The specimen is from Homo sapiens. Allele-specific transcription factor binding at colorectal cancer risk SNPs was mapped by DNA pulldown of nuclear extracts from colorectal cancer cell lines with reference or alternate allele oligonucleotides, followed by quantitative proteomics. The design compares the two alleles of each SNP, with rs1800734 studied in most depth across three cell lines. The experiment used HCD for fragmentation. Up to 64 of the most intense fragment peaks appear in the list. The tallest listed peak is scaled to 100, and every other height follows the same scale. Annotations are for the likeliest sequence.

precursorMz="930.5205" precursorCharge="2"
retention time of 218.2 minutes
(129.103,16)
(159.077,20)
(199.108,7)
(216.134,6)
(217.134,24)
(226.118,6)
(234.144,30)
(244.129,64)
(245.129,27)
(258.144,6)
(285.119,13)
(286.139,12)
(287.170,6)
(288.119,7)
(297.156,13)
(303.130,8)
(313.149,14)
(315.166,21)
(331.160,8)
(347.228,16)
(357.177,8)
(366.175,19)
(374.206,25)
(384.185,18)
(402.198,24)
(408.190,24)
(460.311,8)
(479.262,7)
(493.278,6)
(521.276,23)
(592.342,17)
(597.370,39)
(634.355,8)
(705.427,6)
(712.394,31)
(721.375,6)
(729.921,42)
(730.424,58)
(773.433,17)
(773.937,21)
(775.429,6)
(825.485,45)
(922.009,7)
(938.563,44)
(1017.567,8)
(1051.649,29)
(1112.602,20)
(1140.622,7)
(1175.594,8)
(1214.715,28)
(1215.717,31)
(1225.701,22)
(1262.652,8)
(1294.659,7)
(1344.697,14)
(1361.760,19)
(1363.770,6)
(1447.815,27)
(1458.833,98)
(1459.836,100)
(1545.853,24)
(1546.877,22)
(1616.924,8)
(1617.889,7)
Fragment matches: y2 +SK 234.144, y3 +I 347.228, y4 +L 460.311, y5 +H 597.370, y6 +D 712.394, y7 +I 825.485, y8 +I 938.563, y9 +L 1051.649, y10 +Y 1214.715, y12 +PF 1458.833, y12²⁺ 729.921, y13 +S 1545.853, y13²⁺ 773.433, b3 +SGV 244.129, b4 +A 315.166, b5 +S 402.198, y1-H2O 129.103, b3-H2O 226.118, b4-H2O 297.156, b5-H2O 384.185, a3 216.134, a4 287.170, precursor-NH3²⁺ 922.009, internal AS 159.077, internal PF-CO 217.134, internal PF 245.129, internal VAS 258.144, internal IDH 366.175, internal PFY 408.190, internal IIDH 479.262, internal PFYL 521.276, internal PFYLI 634.355, y12²⁺+i 730.424, y13²⁺+i 773.937, y10+i 1215.717, y12+i 1459.836
Leading candidate: SGVASPFYLIIDHLISK
Chance of being right: 99%
Close rivals: none
Modified residues: none
Calculated mass: 1859.0193 Da
Error: +3.8 ppm
From protein: HEAT repeat-containing protein 1 (HEATR1, Q9H583)
Species: Homo sapiens
Observed mass: 1859.026 Da